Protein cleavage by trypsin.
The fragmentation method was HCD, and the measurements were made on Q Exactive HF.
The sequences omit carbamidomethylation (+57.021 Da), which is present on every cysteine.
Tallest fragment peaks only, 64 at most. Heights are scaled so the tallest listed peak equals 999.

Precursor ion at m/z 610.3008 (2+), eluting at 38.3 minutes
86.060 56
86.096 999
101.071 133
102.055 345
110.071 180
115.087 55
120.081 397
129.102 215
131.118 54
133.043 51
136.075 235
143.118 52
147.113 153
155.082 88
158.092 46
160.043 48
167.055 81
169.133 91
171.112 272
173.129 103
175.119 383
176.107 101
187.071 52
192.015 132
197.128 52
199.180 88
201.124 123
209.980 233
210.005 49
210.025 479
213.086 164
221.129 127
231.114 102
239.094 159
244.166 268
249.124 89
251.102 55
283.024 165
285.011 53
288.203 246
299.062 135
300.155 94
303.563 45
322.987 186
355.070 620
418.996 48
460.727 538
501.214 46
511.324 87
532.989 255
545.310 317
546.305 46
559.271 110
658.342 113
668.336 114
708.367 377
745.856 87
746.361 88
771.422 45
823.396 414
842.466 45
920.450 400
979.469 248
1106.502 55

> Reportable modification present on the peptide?
Yes; deamidation on N5.

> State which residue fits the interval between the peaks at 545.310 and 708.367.
gap=163.057; residue=tyrosine (Y); residue mass=163.063

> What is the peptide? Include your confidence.
LGEPN[+0.9840]YGAEIR (high, 99%)

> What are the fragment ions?
- Imm-L/I, 86.096
- Imm-E, 102.055
- Imm-Y, 136.075
- a2+, 143.118
- y1-NH3+, 158.092
- b2+, 171.112
- y1+, 175.119
- y2+, 288.203
- b3+, 300.155
- y8++, 460.727
- y5+, 545.310
- y6+, 708.367
- y7+, 823.396
- y8+, 920.450
- y10+, 1106.502

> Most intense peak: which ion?
The peak at m/z 86.096 is Imm-L/I: the immonium ion of leucine or isoleucine.